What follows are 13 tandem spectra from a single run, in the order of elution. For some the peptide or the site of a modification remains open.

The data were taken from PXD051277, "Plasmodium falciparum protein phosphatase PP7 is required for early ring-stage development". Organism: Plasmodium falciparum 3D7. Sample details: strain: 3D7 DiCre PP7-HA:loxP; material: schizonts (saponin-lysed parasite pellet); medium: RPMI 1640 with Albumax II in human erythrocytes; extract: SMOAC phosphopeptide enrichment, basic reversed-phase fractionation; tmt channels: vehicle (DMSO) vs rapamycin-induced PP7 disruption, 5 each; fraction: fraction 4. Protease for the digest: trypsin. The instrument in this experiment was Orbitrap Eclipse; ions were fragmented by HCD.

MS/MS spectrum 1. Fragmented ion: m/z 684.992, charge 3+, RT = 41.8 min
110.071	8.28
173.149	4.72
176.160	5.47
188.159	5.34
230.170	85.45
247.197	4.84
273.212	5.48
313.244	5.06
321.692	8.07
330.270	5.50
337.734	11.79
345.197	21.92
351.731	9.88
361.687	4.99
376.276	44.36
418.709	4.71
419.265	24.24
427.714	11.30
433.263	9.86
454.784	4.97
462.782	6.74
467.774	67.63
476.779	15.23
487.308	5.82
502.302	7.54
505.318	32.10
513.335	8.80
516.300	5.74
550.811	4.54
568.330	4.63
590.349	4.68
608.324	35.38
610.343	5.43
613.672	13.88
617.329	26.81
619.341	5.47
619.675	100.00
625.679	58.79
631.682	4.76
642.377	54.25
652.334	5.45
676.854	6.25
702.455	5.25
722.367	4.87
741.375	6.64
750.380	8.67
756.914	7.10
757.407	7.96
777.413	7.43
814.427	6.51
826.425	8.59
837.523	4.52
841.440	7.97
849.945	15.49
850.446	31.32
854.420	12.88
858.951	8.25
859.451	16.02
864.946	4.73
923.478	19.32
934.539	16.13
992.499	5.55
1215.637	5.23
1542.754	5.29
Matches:
* (+229.16)-DK(+229.16)YS(+79.97)PS(+79.97)DHEK(+229.16): almost certain
Bond coverage: 7 of 9
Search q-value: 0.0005
Taxon: Plasmodium falciparum
Order not shown by the fragments: S4-S6
Fragment ions: {"y1+": 376.276, "y2+": 505.318, "y3+": 642.377, "y3++": 321.692, "y4+": 757.407, "b1+": 345.197, "b2+": 702.455, "b2++": 351.731, "b3++": 433.263, "y2-H2O+": 487.308, "y5-H3PO4+": 826.425, "y6-H3PO4+": 923.478, "b4-H3PO4+": 934.539, "b4-H3PO4++": 467.774, "b5-H3PO4++": 516.300, "a3+": 837.523, "precursor-H3PO4+++": 652.334, "imm. H": 110.071, "whole tag": 230.170}

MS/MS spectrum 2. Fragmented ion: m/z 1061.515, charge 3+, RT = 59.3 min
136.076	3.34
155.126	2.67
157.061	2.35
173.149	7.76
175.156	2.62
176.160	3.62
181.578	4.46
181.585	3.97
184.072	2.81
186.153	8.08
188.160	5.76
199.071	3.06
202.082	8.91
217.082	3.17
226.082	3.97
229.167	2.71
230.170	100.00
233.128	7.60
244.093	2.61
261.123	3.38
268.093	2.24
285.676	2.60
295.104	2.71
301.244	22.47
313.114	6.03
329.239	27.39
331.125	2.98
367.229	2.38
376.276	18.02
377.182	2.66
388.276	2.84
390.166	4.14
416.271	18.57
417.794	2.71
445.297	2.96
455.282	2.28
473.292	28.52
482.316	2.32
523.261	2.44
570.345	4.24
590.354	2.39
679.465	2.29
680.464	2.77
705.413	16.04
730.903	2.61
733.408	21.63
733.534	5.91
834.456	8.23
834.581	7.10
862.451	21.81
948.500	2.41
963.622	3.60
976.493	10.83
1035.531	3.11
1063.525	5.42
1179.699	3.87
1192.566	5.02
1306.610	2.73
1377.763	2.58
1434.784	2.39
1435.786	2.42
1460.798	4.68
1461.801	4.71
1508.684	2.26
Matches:
* (+229.16)-VSGPYENSENSNVTS(+79.97)ESEETK(+229.16)K(+229.16): more likely than not
* (+229.16)-VSGPYENSENSNVT(+79.97)SESEETK(+229.16)K(+229.16): less likely
* (+229.16)-VSGPYENSENS(+79.97)NVTSESEETK(+229.16)K(+229.16): less likely
Fragment ions, taking the likeliest candidate: {"y1+": 376.276, "y2+": 733.534, "y3+": 834.581, "y3++": 417.794, "y4+": 963.622, "y4++": 482.316, "y6+": 1179.699, "y6++": 590.354, "b1+": 329.239, "b2+": 416.271, "b3+": 473.292, "b4+": 570.345, "b5+": 733.408, "b6+": 862.451, "b7+": 976.493, "b8+": 1063.525, "b9+": 1192.566, "b10+": 1306.610, "y8-H3PO4+": 1377.763, "b3-H2O+": 455.282, "a1+": 301.244, "a2+": 388.276, "a3+": 445.297, "a5+": 705.413, "a6+": 834.456, "a7+": 948.500, "a8+": 1035.531, "int. NS-H2O": 184.072, "int. SE-H2O": 199.071, "int. NS": 202.082, "int. SE": 217.082, "int. EN-H2O": 226.082, "int. PY-CO": 233.128, "int. EN": 244.093, "int. PY": 261.123, "int. ENS-H2O": 313.114, "int. ENS": 331.125, "int. PYE": 390.166, "imm. Y": 136.076, "whole tag": 230.170}

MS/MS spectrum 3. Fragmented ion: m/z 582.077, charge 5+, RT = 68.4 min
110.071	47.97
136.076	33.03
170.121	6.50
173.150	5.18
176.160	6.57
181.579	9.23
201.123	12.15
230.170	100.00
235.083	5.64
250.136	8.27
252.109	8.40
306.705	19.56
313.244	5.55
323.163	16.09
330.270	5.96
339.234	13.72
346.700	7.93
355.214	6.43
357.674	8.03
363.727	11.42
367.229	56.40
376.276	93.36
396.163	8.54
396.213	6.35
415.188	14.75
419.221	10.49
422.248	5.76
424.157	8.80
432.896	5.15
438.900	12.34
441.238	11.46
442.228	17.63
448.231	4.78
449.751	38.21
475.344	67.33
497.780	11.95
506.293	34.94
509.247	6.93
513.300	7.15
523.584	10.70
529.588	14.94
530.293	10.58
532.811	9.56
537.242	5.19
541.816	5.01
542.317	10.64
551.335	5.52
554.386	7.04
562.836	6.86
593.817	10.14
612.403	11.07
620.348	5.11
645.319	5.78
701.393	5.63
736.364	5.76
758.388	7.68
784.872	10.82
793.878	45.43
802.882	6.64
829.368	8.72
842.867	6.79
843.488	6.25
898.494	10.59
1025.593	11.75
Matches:
* (+229.16)-HYDS(+79.97)DK(+229.16)S(+79.97)SEDIIGDNHVK(+229.16): about even
* (+229.16)-HYDS(+79.97)DK(+229.16)SS(+79.97)EDIIGDNHVK(+229.16): about even
Taxon: Plasmodium falciparum
Fragment ions, taking the likeliest candidate: {"y1+": 376.276, "y2+": 475.344, "y3+": 612.403, "y3++": 306.705, "y4++": 363.727, "y6+": 898.494, "y6++": 449.751, "y7++": 506.293, "y8++": 562.836, "y9++": 620.348, "b1+": 367.229, "b2+": 530.293, "b3+": 645.319, "b3++": 323.163, "y4-NH3++": 355.214, "y6-NH3++": 441.238, "y7-NH3++": 497.780, "y12-H2O++": 802.882, "b4-H3PO4++": 357.674, "b5-H3PO4+": 829.368, "b5-H3PO4++": 415.188, "b6-H3PO4++": 593.817, "b10-H3PO4++": 842.867, "a1+": 339.234, "int. NH": 252.109, "int. GDNH": 424.157, "imm. H": 110.071, "imm. Y": 136.076, "whole tag": 230.170}

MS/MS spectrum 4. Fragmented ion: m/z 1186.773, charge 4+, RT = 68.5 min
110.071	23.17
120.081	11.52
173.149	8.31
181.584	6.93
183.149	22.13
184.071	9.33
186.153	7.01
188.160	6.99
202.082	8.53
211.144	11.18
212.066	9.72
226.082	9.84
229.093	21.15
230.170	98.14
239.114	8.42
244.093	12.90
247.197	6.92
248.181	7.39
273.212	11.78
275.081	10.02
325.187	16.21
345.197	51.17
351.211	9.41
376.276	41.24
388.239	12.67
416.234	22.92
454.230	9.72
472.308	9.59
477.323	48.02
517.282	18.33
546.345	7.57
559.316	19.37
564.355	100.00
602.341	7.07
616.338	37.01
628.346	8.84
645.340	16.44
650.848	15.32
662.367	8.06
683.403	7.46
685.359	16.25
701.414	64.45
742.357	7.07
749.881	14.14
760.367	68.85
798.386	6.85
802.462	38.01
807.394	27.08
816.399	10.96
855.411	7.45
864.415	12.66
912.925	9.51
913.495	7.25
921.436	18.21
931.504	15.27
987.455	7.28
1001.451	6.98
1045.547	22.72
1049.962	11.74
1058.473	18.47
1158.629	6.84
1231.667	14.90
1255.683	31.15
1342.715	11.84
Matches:
* (+229.16)-DATQDK(+229.16)NS(+79.97)SEDNNC(+57.02)NFSENNIS(+79.97)NNASPINETHSTK(+229.16): less likely
* (+229.16)-DATQDK(+229.16)NS(+79.97)SEDNNC(+57.02)NFS(+79.97)ENNISNNASPINETHSTK(+229.16): less likely
* (+229.16)-DATQDK(+229.16)NS(+79.97)SEDNNC(+57.02)NFSENNISNNAS(+79.97)PINETHSTK(+229.16): less likely
* (+229.16)-DATQDK(+229.16)NSS(+79.97)EDNNC(+57.02)NFSENNIS(+79.97)NNASPINETHSTK(+229.16): less likely
Fragment ions, taking the likeliest candidate: {"y1+": 376.276, "y2+": 477.323, "y3+": 564.355, "y4+": 701.414, "y4++": 351.211, "y5+": 802.462, "y6+": 931.504, "y7+": 1045.547, "y8+": 1158.629, "y9+": 1255.683, "y9++": 628.346, "y10+": 1342.715, "b1+": 345.197, "b2+": 416.234, "b3+": 517.282, "b4+": 645.340, "b5+": 760.367, "b6++": 559.316, "b7+": 1231.667, "b7++": 616.338, "y3-H2O+": 546.345, "y4-H2O+": 683.403, "y6-H2O+": 913.495, "b5-H2O+": 742.357, "b8-H3PO4++": 650.848, "b11-H3PO4++": 816.399, "a2+": 388.239, "int. PI-CO": 183.149, "int. PI": 211.144, "int. NN": 229.093, "int. TH": 239.114, "int. QD": 244.093, "int. NC(+57.02)": 275.081, "int. PIN": 325.187, "int. PINE": 454.230, "int. K(+229.16)N": 472.308, "imm. H": 110.071, "imm. F": 120.081, "whole tag": 230.170}

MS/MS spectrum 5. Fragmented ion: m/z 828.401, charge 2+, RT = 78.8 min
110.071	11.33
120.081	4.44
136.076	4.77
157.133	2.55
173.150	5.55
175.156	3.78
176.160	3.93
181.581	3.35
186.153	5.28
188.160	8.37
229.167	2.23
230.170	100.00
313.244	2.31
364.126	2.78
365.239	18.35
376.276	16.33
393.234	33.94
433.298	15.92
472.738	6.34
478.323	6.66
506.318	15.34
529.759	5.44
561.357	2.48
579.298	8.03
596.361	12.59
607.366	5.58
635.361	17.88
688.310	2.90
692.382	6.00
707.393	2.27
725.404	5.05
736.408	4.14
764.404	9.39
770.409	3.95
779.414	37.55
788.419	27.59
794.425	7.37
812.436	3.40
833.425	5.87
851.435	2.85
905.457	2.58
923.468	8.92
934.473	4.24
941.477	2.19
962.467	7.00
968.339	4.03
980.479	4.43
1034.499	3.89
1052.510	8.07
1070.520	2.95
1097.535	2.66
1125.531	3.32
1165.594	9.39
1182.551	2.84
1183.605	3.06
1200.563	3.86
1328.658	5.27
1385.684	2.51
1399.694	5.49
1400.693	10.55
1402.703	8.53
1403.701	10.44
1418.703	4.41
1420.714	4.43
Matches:
* (+229.16)-YLEES(+79.97)EYGK(+229.16): almost certain
Bond coverage: 8 of 8
Taxon: Plasmodium falciparum
Order not shown by the fragments: none
Fragment ions: {"y1+": 376.276, "y2+": 433.298, "y3+": 596.361, "y4+": 725.404, "b1+": 393.234, "b2+": 506.318, "b3+": 635.361, "b4+": 764.404, "y4-H2O+": 707.393, "y5-H3PO4+": 794.425, "y6-H3PO4+": 923.468, "y7-H3PO4+": 1052.510, "y8-H3PO4+": 1165.594, "b5-H3PO4+": 833.425, "b6-H3PO4+": 962.467, "b7-H3PO4+": 1125.531, "b8-H3PO4+": 1182.551, "a1+": 365.239, "a2+": 478.323, "a3+": 607.366, "a4+": 736.408, "precursor-H3PO4++": 779.414, "imm. Y": 136.076, "whole tag": 230.170}

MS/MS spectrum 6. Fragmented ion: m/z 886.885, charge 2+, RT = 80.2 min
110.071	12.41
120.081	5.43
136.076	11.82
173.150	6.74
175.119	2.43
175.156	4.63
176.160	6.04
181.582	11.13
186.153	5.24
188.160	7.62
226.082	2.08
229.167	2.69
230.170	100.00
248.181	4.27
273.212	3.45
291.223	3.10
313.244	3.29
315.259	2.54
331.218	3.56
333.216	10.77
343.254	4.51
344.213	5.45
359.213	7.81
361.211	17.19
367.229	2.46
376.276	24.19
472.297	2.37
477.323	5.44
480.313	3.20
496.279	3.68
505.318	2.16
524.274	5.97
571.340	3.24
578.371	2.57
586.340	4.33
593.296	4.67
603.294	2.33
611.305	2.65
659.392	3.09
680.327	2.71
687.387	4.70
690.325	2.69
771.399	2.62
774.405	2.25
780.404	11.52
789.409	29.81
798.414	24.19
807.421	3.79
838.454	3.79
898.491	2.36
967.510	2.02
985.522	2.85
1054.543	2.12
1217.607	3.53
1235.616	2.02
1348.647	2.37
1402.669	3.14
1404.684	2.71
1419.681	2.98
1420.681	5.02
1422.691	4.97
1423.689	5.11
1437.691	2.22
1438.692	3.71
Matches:
* (+229.16)-MYSS(+79.97)S(+79.97)YSTTK(+229.16): less likely
* (+229.16)-MYSS(+79.97)SYS(+79.97)TTK(+229.16): less likely
* (+229.16)-MYSS(+79.97)SY(+79.97)STTK(+229.16): less likely
* (+229.16)-MYSSS(+79.97)Y(+79.97)STTK(+229.16): less likely
Fragment ions, taking the likeliest candidate: {"y1+": 376.276, "y2+": 477.323, "y3+": 578.371, "b1+": 361.211, "b2+": 524.274, "b3+": 611.305, "b3-H2O+": 593.296, "b4-H3PO4+": 680.327, "a1+": 333.216, "a2+": 496.279, "imm. Y": 136.076, "whole tag": 230.170}

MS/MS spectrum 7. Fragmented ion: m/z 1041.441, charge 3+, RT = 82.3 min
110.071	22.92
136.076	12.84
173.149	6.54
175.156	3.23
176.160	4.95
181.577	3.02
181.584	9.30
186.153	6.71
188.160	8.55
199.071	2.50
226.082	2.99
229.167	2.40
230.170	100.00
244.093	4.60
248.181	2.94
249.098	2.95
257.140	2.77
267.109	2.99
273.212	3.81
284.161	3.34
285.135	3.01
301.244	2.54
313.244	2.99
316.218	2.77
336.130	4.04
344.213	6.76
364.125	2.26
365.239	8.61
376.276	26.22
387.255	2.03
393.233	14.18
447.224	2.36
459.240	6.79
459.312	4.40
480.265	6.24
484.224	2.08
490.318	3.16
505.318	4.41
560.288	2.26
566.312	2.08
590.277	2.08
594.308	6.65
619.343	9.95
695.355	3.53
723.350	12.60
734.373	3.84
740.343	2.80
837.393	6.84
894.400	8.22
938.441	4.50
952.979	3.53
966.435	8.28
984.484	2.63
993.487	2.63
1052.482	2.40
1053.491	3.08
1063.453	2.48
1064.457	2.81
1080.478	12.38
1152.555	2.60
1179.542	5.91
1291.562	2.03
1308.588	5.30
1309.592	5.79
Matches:
* (+229.16)-YSNENENVEY(+79.97)LSEHFC(+57.02)DC(+57.02)M(+15.99)K(+229.16): about even
* (+229.16)-YSNENENVEYLS(+79.97)EHFC(+57.02)DC(+57.02)M(+15.99)K(+229.16): about even
Taxon: Plasmodium falciparum
Fragment ions, taking the likeliest candidate: {"y1+": 376.276, "b1+": 393.233, "b2+": 480.265, "b3+": 594.308, "b4+": 723.350, "b5+": 837.393, "b6+": 966.435, "b7+": 1080.478, "b8+": 1179.542, "b9+": 1308.588, "y2-CH4SO+": 459.312, "y3-CH4SO+": 619.343, "y4-CH4SO+": 734.373, "y5-CH4SO+": 894.400, "b7-NH3+": 1063.453, "b9-NH3+": 1291.562, "a1+": 365.239, "a3+": 566.312, "a4+": 695.355, "a6+": 938.441, "a7+": 1052.482, "imm. H": 110.071, "imm. Y": 136.076, "whole tag": 230.170, "a7+ 13C": 1053.491, "b7-NH3+ 13C": 1064.457, "b9+ 13C": 1309.592}

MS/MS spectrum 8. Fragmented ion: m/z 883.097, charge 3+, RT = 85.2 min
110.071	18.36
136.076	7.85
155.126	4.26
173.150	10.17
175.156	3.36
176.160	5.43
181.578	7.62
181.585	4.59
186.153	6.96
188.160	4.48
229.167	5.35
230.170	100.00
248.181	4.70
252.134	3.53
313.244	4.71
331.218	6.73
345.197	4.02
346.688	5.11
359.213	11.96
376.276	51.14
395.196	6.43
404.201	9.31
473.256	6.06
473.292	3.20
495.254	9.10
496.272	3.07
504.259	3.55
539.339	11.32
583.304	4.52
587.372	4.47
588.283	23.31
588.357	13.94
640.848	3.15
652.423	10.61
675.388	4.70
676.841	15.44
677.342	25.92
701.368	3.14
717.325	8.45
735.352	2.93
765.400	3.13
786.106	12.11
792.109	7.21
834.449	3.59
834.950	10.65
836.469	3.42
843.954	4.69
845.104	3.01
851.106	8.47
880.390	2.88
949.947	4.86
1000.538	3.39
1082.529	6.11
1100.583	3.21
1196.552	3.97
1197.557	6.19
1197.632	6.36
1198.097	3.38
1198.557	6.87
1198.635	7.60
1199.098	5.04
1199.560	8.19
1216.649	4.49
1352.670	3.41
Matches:
* (+229.16)-ENDEYK(+229.16)DPTYS(+79.97)DIYK(+229.16): highly likely
* (+229.16)-ENDEYK(+229.16)DPT(+79.97)YSDIYK(+229.16): less likely
Bond coverage: 10 of 14
Taxon: Plasmodium falciparum
Order not shown by the fragments: K6-D7, T9-D12
Fragment ions, taking the likeliest candidate: {"y1+": 376.276, "y2+": 539.339, "y3+": 652.423, "y7+": 1198.557, "b1+": 359.213, "b2+": 473.256, "b3+": 588.283, "b4+": 717.325, "b5+": 880.390, "b7+": 1352.670, "b7++": 676.841, "y5-H3PO4+": 836.469, "y7-H3PO4+": 1100.583, "y8-H3PO4+": 1197.632, "a1+": 331.218, "int. DEYK(+229.16)": 765.400, "imm. Y": 136.076, "whole tag": 230.170, "y8-H3PO4+ 13C": 1198.635, "y7+ 13C": 1199.560}

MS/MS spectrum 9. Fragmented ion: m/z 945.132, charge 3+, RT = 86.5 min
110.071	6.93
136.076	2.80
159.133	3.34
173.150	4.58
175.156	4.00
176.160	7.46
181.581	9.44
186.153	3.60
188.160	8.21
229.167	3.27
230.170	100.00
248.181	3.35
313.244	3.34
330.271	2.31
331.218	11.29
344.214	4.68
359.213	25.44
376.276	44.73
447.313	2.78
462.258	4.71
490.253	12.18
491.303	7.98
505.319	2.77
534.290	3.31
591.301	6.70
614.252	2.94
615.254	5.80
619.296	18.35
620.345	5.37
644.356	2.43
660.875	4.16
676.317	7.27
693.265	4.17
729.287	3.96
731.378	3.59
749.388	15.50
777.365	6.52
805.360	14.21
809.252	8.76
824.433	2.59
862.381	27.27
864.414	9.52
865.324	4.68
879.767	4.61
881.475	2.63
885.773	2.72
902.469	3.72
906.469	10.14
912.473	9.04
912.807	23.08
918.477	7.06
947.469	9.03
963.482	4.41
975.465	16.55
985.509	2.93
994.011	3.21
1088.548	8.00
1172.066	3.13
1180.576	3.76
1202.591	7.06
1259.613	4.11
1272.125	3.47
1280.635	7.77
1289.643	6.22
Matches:
* (+229.16)-EMEGEGILNGSS(+79.97)K(+229.16)VDEEDK(+229.16): about even
* (+229.16)-EMEGEGILNGS(+79.97)SK(+229.16)VDEEDK(+229.16): about even
Taxon: Plasmodium falciparum
Fragment ions, taking the likeliest candidate: {"y1+": 376.276, "y2+": 491.303, "y3+": 620.345, "y4+": 749.388, "y5+": 864.414, "y6+": 963.482, "y7++": 660.875, "b1+": 359.213, "b2+": 490.253, "b3+": 619.296, "b4+": 676.317, "b5+": 805.360, "b6+": 862.381, "b7+": 975.465, "b8+": 1088.548, "b9+": 1202.591, "b10+": 1259.613, "y4-H2O+": 731.378, "y11-H3PO4++": 824.433, "b15-H3PO4++": 994.011, "b18-H3PO4++": 1180.576, "a1+": 331.218, "a2+": 462.258, "a3+": 591.301, "a5+": 777.365, "a7+": 947.469, "precursor-H3PO4+++": 912.473, "whole tag": 230.170, "precursor-H3PO4+++ 13C": 912.807}

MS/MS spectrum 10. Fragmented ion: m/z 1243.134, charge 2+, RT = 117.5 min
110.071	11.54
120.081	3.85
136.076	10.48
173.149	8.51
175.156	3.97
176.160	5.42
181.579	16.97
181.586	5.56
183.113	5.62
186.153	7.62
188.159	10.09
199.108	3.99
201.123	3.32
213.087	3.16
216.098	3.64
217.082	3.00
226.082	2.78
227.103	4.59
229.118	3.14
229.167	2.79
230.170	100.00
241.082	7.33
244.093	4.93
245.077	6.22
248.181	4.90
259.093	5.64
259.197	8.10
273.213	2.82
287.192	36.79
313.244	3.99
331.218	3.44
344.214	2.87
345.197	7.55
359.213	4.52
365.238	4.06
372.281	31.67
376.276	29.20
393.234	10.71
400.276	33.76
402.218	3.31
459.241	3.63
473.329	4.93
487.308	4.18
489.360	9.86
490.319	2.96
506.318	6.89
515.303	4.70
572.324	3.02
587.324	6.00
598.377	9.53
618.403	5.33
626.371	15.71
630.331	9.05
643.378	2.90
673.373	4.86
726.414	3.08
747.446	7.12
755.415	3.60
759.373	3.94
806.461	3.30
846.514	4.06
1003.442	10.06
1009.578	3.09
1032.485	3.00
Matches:
* (+229.16)-GLPEPT(+79.97)VTNEEYVEELK(+229.16): about even
* (+229.16)-GLPEPTVT(+79.97)NEEYVEELK(+229.16): about even
Taxon: Plasmodium falciparum
Fragment ions, taking the likeliest candidate: {"y1+": 376.276, "y2+": 489.360, "y3+": 618.403, "y4+": 747.446, "y5+": 846.514, "y6+": 1009.578, "b1+": 287.192, "b2+": 400.276, "b4+": 626.371, "b6-H3PO4+": 806.461, "a1+": 259.197, "a2+": 372.281, "a4+": 598.377, "imm. Y": 136.076, "whole tag": 230.170}

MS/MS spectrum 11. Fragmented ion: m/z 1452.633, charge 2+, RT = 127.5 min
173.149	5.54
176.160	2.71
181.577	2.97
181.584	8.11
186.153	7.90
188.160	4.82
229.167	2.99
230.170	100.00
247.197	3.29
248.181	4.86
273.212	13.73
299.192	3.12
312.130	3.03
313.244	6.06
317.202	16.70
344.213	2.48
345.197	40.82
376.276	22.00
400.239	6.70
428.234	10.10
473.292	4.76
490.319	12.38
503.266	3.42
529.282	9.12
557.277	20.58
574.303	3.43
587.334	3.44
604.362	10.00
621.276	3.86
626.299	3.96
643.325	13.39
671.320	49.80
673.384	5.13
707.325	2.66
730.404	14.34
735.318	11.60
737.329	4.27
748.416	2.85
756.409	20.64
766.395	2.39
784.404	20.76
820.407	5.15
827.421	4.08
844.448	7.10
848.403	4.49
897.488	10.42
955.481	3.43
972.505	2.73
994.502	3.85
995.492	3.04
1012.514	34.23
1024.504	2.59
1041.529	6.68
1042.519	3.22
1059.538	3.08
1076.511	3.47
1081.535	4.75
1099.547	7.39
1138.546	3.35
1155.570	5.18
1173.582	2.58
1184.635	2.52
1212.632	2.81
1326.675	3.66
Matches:
* (+229.16)-DM(+15.99)ENILDS(+79.97)LNYNSQNGS(+79.97)NNK(+229.16): highly likely
* (+229.16)-DM(+15.99)ENILDSLNY(+79.97)NSQNGS(+79.97)NNK(+229.16): less likely
Bond coverage: 8 of 19
Taxon: Plasmodium falciparum
Order not shown by the fragments: M2-E3, L6-D7, S8-S17
Fragment ions, taking the likeliest candidate: {"y1+": 376.276, "y2+": 490.319, "y3+": 604.362, "b1+": 345.197, "b3+": 621.276, "b4+": 735.318, "b5+": 848.403, "b7+": 1076.511, "y2-NH3+": 473.292, "y3-NH3+": 587.334, "y4-H3PO4+": 673.384, "y5-H3PO4+": 730.404, "y6-H3PO4+": 844.448, "y7-H3PO4+": 972.505, "y8-H3PO4+": 1059.538, "y9-H3PO4+": 1173.582, "b2-CH4SO+": 428.234, "b3-CH4SO+": 557.277, "b4-CH4SO+": 671.320, "b5-CH4SO+": 784.404, "b6-CH4SO+": 897.488, "b7-CH4SO+": 1012.514, "a1+": 317.202, "a4+": 707.325, "a5+": 820.407, "whole tag": 230.170}

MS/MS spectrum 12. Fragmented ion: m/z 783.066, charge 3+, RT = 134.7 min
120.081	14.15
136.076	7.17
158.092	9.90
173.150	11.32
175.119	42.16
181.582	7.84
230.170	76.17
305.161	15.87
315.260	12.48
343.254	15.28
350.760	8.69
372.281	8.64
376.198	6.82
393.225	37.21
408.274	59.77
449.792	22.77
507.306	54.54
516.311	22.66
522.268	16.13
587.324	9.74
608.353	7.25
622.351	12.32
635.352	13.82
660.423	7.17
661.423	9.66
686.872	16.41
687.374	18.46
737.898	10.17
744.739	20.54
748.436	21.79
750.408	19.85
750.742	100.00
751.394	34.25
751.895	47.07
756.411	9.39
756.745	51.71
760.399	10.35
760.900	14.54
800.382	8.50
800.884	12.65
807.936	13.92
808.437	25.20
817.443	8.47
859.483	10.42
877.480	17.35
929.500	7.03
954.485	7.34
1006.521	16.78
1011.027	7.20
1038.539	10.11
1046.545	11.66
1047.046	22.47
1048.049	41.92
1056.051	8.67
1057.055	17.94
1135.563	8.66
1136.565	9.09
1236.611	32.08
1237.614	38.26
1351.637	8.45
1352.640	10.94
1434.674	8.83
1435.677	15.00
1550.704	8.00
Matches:
* (+229.16)-LK(+229.16)DT(+79.97)DTEEELIEAFR: almost certain
Bond coverage: 13 of 14
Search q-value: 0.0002
Taxon: Plasmodium falciparum
Order not shown by the fragments: A13-F14
Fragment ions: {"y1+": 175.119, "y3+": 393.225, "y4+": 522.268, "y5+": 635.352, "y6+": 748.436, "y7+": 877.480, "y8+": 1006.521, "y9+": 1135.563, "y10+": 1236.611, "y11+": 1351.637, "b1+": 343.254, "b2++": 350.760, "b3++": 408.274, "b9++": 800.382, "y1-NH3+": 158.092, "y2-NH3+": 305.161, "y3-NH3+": 376.198, "y12-H3PO4+": 1434.674, "b4-H3PO4++": 449.792, "b5-H3PO4++": 507.306, "b7-H3PO4++": 622.351, "b8-H3PO4++": 686.872, "b9-H3PO4++": 751.394, "b10-H3PO4++": 807.936, "a1+": 315.260, "precursor-H3PO4+++": 750.408, "imm. F": 120.081, "whole tag": 230.170, "b8-H3PO4++ 13C": 687.374, "b9-H3PO4++ 13C": 751.895, "b9++ 13C": 800.884, "b10-H3PO4++ 13C": 808.437, "y9+ 13C": 1136.565, "y10+ 13C": 1237.614, "y11+ 13C": 1352.640, "y12-H3PO4+ 13C": 1435.677}

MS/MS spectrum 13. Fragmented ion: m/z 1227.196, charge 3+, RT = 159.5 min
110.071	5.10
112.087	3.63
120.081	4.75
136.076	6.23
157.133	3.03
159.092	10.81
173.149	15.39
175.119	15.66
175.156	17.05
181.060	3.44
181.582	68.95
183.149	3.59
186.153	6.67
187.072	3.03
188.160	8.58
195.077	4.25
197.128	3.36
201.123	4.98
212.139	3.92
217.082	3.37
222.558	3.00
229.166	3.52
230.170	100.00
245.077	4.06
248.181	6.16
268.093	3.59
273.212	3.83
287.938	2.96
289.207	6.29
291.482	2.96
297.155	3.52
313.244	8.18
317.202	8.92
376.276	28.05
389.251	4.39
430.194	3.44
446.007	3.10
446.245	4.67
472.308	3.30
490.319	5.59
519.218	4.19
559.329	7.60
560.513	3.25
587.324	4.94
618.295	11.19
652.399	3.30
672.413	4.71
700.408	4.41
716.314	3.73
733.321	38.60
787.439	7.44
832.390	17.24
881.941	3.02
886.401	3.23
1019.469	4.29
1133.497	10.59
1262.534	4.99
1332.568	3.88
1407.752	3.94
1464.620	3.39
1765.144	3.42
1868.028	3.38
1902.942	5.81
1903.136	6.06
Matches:
* (+229.16)-SGEDDVWDESLNDFMELNK(+229.16)NS(+79.97)C(+57.02)S(+79.97)LTR: about even
* (+229.16)-SGEDDVWDES(+79.97)LNDFMELNK(+229.16)NSC(+57.02)S(+79.97)LTR: less likely
* (+229.16)-SGEDDVWDES(+79.97)LNDFMELNK(+229.16)NS(+79.97)C(+57.02)SLTR: less likely
Taxon: Plasmodium falciparum
Fragment ions, taking the likeliest candidate: {"y1+": 175.119, "y3+": 389.251, "b1+": 317.202, "b4+": 618.295, "b5+": 733.321, "b6+": 832.390, "b8+": 1133.497, "b9+": 1262.534, "a1+": 289.207, "int. SLND": 430.194, "imm. R-NH3": 112.087, "imm. F": 120.081, "imm. W": 159.092, "whole tag": 230.170}